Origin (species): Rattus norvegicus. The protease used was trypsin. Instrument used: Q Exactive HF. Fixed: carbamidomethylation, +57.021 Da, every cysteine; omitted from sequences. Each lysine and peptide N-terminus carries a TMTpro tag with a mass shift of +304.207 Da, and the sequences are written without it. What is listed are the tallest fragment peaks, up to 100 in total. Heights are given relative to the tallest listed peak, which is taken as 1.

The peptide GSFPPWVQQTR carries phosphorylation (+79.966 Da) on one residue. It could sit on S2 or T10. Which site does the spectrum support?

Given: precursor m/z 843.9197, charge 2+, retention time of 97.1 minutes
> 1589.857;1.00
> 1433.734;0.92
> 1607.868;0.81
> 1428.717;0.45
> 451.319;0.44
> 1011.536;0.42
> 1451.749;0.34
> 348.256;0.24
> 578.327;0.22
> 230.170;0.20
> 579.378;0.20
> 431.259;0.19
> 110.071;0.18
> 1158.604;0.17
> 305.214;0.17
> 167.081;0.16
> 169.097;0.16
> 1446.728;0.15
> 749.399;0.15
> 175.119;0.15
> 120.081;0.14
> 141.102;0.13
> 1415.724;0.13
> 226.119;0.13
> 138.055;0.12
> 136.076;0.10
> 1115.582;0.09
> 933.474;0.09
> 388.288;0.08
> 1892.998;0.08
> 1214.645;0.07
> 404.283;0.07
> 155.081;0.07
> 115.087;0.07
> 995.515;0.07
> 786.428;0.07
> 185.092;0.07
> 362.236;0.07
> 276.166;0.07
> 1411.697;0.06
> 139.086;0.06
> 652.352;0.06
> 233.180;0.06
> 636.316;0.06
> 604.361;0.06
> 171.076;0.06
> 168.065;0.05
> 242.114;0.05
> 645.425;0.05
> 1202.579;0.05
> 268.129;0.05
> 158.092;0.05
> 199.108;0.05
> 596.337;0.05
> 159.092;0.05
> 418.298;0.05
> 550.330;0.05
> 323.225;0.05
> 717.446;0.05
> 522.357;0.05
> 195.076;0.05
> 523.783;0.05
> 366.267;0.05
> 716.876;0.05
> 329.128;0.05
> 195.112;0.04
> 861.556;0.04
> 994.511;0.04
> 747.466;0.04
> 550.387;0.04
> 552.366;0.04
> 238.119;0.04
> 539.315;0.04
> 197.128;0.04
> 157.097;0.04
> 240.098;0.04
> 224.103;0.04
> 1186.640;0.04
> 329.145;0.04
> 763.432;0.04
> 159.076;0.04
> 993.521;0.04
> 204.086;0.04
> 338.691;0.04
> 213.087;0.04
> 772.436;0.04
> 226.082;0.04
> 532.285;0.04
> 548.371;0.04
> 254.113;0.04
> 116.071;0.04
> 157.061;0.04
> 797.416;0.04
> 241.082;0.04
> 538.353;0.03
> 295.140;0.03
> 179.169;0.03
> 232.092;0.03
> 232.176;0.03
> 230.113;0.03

Site: S2. Peptide: GS(ph)FPPWVQQTR. Looking at y2 at 276.166, y8 at 1011.536 and y9 at 1158.604, the match is with S2, not with T10.

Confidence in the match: very high, 99%
Peak identities:
imm(F)	120.081
y1-NH3	158.092
imm(W)	159.092
y1	175.119
y2	276.166
intact tag	305.214
b1	362.236
b2-H3PO4	431.259
y4	532.285
b3-H3PO4	578.327
b5-H3PO4	772.436
y8-H2O	993.521
y8-NH3	994.511
y8	1011.536
y9	1158.604